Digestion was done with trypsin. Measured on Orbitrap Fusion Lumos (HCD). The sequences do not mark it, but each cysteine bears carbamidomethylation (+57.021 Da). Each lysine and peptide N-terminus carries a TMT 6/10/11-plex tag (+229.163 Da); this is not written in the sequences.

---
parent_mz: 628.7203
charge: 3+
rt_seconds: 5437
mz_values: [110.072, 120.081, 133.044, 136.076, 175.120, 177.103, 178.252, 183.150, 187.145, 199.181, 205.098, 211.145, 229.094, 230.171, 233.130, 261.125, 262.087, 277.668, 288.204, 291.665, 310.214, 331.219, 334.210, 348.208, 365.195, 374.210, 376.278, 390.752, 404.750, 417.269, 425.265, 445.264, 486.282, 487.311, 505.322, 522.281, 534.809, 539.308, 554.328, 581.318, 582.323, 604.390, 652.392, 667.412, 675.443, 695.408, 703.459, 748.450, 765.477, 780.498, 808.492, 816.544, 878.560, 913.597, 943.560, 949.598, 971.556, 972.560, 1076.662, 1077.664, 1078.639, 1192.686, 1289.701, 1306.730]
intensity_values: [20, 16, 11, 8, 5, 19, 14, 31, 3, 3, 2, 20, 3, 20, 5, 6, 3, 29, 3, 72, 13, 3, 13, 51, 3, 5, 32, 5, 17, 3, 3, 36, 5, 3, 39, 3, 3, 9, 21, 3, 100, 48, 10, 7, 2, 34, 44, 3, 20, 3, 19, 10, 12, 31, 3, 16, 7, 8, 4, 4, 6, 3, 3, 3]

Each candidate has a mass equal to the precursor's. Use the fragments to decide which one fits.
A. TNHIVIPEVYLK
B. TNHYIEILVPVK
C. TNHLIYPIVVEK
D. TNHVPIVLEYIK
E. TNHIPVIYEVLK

C.

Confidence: 0.99
Fragment matches:
- 376.278: y1
- 505.322: y2
- 604.390: y3
- 703.459: y4
- 816.544: y5
- 913.597: y6
- 1076.662: y7
- 331.219: b1
- 445.264: b2
- 582.323: b3
- 291.665: b3(2+)
- 695.408: b4
- 348.208: b4(2+)
- 808.492: b5
- 404.750: b5(2+)
- 971.556: b6
- 486.282: b6(2+)
- 534.809: b7(2+)
- 487.311: y2-H2O
- 417.269: a2
- 554.328: a3
- 667.412: a4
- 780.498: a5
- 943.560: a6
- 183.150: int(PI-CO)
- 211.145: int(PI)
- 233.130: int(YP-CO)
- 261.125: int(YP)
- 310.214: int(PIV)
- 365.195: int(NHL)
- 374.210: int(IYP)
- 110.072: imm H
- 136.076: imm Y
- 230.171: intact tag
- 972.560: b6 isotope
- 1077.664: y7 isotope